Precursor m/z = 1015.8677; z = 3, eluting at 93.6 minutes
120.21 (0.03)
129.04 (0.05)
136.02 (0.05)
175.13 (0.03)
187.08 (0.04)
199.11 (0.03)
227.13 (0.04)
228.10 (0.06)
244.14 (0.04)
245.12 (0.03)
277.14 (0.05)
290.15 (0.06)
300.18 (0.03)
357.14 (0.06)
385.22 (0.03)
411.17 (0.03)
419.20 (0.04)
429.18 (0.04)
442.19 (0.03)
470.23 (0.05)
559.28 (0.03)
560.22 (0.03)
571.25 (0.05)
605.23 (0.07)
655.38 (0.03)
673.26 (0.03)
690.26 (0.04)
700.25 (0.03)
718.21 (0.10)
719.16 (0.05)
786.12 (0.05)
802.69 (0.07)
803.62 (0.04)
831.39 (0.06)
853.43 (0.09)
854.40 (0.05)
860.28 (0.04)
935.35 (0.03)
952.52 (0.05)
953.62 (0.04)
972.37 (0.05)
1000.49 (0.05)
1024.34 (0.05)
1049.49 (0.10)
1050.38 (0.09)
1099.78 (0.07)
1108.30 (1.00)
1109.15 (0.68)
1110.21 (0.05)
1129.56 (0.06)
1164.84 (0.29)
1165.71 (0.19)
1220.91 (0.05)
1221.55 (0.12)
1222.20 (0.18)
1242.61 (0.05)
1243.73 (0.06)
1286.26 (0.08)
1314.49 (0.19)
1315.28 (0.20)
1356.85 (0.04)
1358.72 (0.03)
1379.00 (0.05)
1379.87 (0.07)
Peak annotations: y1 (175.13), y5 (559.28), y8 (952.52), y9 (1049.49), y20++ (1108.30), y21++ (1164.84), y22++ (1221.55), y24++ (1314.49), b3 (290.15), b4 (419.20), b6 (605.23), b7 (718.21), b8 (831.39), y2-H2O (228.10), Imm-Y (136.02), b7 iso1 (719.16), y8 iso1 (953.62)
Sequences that fit:
* AAFEGELIPASQIDRLATLPTYEEAIAR (0.90)
Modified residues: none | Chemical formula: C136H217N35O44 | Theoretical neutral mass: 3044.5819 Da | Intensity explained: 42% | Backbone bonds with an ion: 9 of 27 | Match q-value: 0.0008 | Measured neutral mass: 3044.581 Da | Residues whose order the peaks leave open: A1-F3, G5-E6, P9-L19, T21-E23, E24-A27

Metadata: The enzyme used for digestion was trypsin. Precursors were fragmented using HCD; instrument: Orbitrap Fusion. MS2 resolution: low (0.5 m/z tolerance).